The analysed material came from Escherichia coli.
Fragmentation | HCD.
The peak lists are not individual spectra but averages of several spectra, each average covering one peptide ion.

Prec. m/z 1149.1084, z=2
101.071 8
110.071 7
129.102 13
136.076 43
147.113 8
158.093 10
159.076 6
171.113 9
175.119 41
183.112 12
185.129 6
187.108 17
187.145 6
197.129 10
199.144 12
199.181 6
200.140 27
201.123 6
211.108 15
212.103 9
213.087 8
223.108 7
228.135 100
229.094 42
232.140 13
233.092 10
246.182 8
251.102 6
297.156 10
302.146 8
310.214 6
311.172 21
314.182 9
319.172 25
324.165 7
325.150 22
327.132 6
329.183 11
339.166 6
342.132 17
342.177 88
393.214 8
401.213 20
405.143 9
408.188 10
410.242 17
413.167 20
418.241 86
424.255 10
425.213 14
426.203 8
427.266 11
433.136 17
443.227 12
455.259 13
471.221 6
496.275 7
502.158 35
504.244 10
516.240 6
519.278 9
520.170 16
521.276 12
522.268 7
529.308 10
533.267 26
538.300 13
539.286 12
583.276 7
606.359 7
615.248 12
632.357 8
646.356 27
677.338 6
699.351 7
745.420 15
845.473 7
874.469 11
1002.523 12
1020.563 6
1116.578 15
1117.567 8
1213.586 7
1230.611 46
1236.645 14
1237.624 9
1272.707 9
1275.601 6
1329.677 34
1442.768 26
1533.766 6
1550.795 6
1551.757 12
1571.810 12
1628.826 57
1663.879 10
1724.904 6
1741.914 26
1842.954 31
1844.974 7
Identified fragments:
ion	m/z
b2	228.135
b3	342.177
y4	418.241
y15	1628.826
y11	1230.611
internal NN	229.094
y1	175.119
y12	1329.677
y17	1842.954
a2	200.140
y6	646.356
y16	1741.914
y5	533.267
y13	1442.768
y3	319.172
b3-17	325.150
internal NIT-18	311.172
y4-17	401.213
internal VS	187.108
y7	745.420
y10	1116.578
b2-17	211.108
b4	455.259
b5-18	538.300
y2	232.140
y9	1002.523
b5-17	539.286
y14	1571.810
internal NNIT	443.227
y8	874.469
a4	427.266
internal NIT	329.183
y1-17	158.093
a3	314.182
internal LG	171.113
y10 M+1	1117.567
y3-17	302.146
imm. Q	101.071
y11-17	1213.586
b3-18	324.165
internal NQEV	471.221
y5-17	516.240
Candidate sequences:
- LNNITLGELVNNQEVLDVSGR (confidence 0.99)
Bond coverage: 19 of 20
From protein: HTH-type transcriptional regulator IscR (iscR, P0AGK8)
Location: 121-141
Order not fixed by the main ion series: L1-N2